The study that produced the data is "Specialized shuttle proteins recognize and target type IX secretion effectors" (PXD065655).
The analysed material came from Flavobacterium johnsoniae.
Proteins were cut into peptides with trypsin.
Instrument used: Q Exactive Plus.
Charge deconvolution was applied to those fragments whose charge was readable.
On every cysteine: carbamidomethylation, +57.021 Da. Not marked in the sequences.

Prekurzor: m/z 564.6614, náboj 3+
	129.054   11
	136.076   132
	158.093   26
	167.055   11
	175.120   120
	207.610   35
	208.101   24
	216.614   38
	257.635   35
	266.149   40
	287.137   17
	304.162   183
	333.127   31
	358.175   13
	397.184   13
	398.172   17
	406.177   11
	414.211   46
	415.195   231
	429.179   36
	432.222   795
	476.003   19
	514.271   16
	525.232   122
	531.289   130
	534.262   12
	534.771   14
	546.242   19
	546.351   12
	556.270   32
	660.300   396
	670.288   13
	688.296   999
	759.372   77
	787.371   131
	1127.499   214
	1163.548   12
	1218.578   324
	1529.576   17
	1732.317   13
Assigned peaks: {"358.175": "b3-NH3", "414.211": "b4-H2O", "415.195": "b4-NH3", "432.222": "b4"}
Best match: QFVGKKVGDVVTVSTK
Estimated probability: 60%
Runners-up: none